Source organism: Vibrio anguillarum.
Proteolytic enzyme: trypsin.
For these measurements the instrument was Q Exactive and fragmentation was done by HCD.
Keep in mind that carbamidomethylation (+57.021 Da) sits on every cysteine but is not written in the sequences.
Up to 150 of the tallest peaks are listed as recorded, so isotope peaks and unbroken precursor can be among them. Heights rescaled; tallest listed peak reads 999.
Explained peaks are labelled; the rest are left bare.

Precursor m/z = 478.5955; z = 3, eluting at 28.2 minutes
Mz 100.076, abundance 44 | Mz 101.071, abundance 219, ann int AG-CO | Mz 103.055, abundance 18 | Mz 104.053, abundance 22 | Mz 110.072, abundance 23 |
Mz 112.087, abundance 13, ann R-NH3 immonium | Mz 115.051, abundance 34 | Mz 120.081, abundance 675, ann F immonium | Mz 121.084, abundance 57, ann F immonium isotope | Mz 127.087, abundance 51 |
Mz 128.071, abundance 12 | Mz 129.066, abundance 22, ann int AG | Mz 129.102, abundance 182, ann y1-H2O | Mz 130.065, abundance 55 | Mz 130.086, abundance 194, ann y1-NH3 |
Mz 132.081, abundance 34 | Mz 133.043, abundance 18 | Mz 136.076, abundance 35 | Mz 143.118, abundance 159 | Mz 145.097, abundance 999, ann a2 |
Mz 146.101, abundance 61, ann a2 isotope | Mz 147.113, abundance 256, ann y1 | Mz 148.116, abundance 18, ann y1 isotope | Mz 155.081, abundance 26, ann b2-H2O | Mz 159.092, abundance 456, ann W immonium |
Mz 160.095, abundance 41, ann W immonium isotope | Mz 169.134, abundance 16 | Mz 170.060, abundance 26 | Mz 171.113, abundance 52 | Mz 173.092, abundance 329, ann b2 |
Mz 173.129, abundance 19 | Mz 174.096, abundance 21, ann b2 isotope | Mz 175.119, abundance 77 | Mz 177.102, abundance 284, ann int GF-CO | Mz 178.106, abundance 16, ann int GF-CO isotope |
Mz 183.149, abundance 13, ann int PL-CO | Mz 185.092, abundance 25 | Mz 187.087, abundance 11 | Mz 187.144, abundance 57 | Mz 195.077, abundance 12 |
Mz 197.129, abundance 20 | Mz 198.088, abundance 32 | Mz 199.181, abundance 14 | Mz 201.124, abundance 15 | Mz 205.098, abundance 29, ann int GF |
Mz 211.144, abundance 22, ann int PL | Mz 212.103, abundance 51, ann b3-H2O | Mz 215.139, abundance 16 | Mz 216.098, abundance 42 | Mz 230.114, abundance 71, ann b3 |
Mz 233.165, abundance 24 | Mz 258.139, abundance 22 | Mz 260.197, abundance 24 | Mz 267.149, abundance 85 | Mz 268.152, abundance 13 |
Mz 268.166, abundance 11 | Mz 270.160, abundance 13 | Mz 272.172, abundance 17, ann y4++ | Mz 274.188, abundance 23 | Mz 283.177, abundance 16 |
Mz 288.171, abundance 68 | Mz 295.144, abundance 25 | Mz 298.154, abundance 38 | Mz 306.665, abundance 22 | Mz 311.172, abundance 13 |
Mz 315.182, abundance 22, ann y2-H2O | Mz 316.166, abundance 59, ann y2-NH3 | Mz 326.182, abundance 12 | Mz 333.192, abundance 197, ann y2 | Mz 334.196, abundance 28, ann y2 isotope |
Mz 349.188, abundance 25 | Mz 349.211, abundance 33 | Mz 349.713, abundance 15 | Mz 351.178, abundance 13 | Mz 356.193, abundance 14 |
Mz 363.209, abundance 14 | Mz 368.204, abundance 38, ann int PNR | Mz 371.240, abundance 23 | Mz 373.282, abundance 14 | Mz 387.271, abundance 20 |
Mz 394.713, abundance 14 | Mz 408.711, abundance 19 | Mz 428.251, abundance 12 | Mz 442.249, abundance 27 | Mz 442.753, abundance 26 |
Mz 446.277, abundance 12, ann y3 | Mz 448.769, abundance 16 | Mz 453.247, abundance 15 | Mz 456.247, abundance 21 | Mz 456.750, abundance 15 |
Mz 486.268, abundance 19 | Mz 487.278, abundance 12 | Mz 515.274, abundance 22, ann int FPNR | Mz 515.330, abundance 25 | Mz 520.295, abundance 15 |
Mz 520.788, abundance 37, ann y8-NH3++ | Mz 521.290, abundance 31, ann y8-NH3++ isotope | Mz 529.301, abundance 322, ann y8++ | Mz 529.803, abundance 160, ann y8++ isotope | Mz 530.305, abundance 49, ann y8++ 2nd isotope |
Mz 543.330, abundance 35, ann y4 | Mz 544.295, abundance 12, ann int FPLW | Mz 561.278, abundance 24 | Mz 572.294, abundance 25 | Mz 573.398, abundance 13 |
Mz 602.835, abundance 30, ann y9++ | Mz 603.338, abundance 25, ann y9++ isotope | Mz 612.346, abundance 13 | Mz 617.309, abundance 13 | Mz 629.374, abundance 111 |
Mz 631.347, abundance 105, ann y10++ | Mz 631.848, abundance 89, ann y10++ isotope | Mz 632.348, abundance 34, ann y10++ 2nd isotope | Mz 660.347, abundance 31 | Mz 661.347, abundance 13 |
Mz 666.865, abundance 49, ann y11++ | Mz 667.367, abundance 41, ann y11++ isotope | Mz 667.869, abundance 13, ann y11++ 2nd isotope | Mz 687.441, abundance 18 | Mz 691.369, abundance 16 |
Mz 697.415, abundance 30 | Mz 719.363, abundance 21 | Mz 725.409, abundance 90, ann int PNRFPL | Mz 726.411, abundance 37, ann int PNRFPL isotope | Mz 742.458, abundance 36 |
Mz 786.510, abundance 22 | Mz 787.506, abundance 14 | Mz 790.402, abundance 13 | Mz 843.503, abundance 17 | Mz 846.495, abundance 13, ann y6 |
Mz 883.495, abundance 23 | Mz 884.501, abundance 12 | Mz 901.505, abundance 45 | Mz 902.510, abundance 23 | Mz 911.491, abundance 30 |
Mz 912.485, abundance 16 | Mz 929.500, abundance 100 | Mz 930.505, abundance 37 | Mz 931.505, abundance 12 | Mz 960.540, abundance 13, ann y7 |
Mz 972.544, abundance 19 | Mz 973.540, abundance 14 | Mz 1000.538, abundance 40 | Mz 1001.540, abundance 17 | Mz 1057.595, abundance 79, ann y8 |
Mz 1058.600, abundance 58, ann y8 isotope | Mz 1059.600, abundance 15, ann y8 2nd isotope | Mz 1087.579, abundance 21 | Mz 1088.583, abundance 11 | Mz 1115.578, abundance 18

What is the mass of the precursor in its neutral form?
First m/z − 1.00728, then × 3: 1432.765 Da.

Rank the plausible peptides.
1) TAGFPNRFPLWK: 0.99

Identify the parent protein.
glycerophosphodiester phosphodiesterase (EAY07_06530, A0AAW4B0M7), residues 122 to 133 (not unique: other genes encoding it, 2).